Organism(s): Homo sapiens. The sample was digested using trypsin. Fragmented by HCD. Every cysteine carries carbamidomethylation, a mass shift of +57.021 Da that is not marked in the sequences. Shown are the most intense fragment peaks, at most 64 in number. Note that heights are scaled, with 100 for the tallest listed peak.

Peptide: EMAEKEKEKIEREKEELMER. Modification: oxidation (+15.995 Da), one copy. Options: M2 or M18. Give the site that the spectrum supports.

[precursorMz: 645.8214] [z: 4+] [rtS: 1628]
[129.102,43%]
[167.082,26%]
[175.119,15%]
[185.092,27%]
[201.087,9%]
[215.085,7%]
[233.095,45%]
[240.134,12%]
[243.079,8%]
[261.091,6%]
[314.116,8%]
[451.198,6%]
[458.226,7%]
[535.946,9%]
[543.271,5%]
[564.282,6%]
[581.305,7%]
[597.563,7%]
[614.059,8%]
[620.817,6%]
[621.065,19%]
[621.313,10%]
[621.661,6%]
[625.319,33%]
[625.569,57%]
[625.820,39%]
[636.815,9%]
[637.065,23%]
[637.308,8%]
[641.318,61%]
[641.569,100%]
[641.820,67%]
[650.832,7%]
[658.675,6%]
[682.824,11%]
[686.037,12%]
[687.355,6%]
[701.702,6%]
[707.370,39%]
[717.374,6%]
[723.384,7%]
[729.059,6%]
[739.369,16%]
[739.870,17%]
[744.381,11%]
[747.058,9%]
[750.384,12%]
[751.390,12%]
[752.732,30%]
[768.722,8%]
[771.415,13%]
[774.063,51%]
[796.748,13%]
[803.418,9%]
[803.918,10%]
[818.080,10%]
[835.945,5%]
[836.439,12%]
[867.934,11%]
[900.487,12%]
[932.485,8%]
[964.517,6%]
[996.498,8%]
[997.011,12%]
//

y16+++ at 707.370, y11++ at 739.369 and y18+++ at 774.063 will fit M18 but will not fit M2. Answer: M18 (EMAEKEKEKIEREKEELM(ox)ER).

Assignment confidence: secure
Annotation: 175.119 -> y1+ | 201.087 -> internal AE | 233.095 -> a2+ | 243.079 -> b2-H2O+ | 261.091 -> b2+ | 314.116 -> b3-H2O+ | 451.198 -> y3+ | 458.226 -> internal AEKE | 535.946 -> y12+++ | 543.271 -> b9-H2O++ | 564.282 -> y4+ | 621.661 -> y14+++ | 641.318 -> p-H2O++++ | 641.569 -> p-NH3++++ | 641.820 -> p-NH3++++ isotope | 650.832 -> y10-CH4SO++ | 682.824 -> y10++ | 707.370 -> y16+++ | 739.369 -> y11++ | 739.870 -> y11++ isotope | 750.384 -> y17+++ | 751.390 -> b12++ | 771.415 -> y12-CH4SO++ | 774.063 -> y18+++ | 803.418 -> y12++ | 803.918 -> y12++ isotope | 867.934 -> y13++ | 996.498 -> y15++